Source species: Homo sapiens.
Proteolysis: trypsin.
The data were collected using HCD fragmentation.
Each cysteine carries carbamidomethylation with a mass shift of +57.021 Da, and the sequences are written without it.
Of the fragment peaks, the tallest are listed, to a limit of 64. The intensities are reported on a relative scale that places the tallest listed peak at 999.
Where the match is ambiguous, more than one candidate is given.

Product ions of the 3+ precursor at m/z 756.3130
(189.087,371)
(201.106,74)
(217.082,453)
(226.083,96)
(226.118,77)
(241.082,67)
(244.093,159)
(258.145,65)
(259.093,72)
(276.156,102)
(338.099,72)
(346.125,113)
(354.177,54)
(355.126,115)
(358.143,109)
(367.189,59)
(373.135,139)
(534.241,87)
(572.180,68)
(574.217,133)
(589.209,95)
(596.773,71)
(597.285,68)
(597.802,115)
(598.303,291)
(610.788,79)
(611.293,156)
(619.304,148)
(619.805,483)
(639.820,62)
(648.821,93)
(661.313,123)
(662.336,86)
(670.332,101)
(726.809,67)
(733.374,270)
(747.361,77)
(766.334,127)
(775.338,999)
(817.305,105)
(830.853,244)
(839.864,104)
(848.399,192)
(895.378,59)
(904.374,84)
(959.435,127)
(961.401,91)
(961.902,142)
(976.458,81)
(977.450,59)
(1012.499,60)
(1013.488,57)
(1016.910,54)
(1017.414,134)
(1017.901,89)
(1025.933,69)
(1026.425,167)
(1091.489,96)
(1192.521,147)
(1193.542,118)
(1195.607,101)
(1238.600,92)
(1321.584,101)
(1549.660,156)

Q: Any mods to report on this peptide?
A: Yes; deamidation on N13.

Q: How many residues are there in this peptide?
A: Length: 19 residues.

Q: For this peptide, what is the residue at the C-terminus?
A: That is lysine (K).

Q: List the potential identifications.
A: SEENEEPMETDQN(deam)AKEEEK (99%)

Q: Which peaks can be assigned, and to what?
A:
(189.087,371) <a2>
(201.106,74) <unassigned>
(217.082,453) <b2>
(226.083,96) <internal-EN-18>
(226.118,77) <unassigned>
(241.082,67) <internal-EE-18>
(244.093,159) <internal-EN>
(258.145,65) <y2-18>
(259.093,72) <internal-EE>
(276.156,102) <y2>
(338.099,72) <unassigned>
(346.125,113) <b3>
(354.177,54) <unassigned>
(355.126,115) <internal-EEN-18>
(358.143,109) <internal-EPM>
(367.189,59) <y6^2>
(373.135,139) <internal-EEN>
(534.241,87) <y4>
(572.180,68) <b5-17>
(574.217,133) <internal-PMETD>
(589.209,95) <b5>
(596.773,71) <y10^2>
(597.285,68) <unassigned>
(597.802,115) <unassigned>
(598.303,291) <unassigned>
(610.788,79) <unassigned>
(611.293,156) <unassigned>
(619.304,148) <unassigned>
(619.805,483) <unassigned>
(639.820,62) <unassigned>
(648.821,93) <unassigned>
(661.313,123) <unassigned>
(662.336,86) <y5>
(670.332,101) <unassigned>
(726.809,67) <y12^2>
(733.374,270) <y6>
(747.361,77) <unassigned>
(766.334,127) <y13-18^2>
(775.338,999) <y13^2>
(817.305,105) <unassigned>
(830.853,244) <y14-18^2>
(839.864,104) <y14^2>
(848.399,192) <y7>
(895.378,59) <y15-18^2>
(904.374,84) <y15^2>
(959.435,127) <y8-17>
(961.401,91) <y16^2>
(961.902,142) <y16^2 M+1>
(976.458,81) <y8>
(977.450,59) <unassigned>
(1012.499,60) <unassigned>
(1013.488,57) <unassigned>
(1016.910,54) <y17-18^2>
(1017.414,134) <y17-17^2>
(1017.901,89) <unassigned>
(1025.933,69) <y17^2>
(1026.425,167) <unassigned>
(1091.489,96) <y9>
(1192.521,147) <y10>
(1193.542,118) <unassigned>
(1195.607,101) <unassigned>
(1238.600,92) <unassigned>
(1321.584,101) <y11>
(1549.660,156) <y13>

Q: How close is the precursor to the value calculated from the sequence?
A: The error is +4.6 ppm relative to the theoretical m/z of 756.3095.

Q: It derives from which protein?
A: Heat shock 70 kDa protein 4 (HSPA4, P34932), residues 503 to 521.

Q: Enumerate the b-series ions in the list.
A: b2, b3 and b5.